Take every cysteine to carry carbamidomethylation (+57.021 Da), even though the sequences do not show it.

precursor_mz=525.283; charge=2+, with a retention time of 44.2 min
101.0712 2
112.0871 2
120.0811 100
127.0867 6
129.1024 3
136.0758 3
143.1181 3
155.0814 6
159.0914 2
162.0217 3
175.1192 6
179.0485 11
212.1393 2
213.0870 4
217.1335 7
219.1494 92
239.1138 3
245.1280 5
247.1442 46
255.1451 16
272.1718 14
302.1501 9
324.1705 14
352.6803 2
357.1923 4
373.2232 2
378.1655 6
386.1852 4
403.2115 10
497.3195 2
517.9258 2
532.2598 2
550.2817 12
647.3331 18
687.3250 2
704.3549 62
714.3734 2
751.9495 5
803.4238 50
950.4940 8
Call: VFVGPFMPR
How sure: 99%
Modified residues: none; Calculated monoisotopic mass: 1048.5528 Da; Matched intensity: 89%; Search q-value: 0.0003; Measured neutral mass: 1048.551 Da; Residues whose order the peaks leave open: none
Ion assignments:
ion	m/z
y1	175.1192
y2	272.1718
y3	403.2115
y4	550.2817
y5	647.3331
y5^2	324.1705
y6	704.3549
y6^2	352.6803
y7	803.4238
y8	950.4940
b2	247.1442
y2-NH3	255.1451
y3-NH3	386.1852
y6-NH3	687.3250
a2	219.1494
int(GP-CO)	127.0867
int(GP)	155.0814
int(PF-CO)	217.1335
int(PF)	245.1280
int(GPF)	302.1501
imm R-NH3	112.0871
imm F	120.0811

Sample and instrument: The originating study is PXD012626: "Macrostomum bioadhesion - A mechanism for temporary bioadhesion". Origin (species): Macrostomum lignano. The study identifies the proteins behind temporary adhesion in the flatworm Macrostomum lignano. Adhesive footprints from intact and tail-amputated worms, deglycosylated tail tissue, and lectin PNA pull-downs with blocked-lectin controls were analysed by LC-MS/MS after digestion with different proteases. Recorded for this sample: strain: DV1. Digest: trypsin. Data were collected with HCD fragmentation on Q Exactive.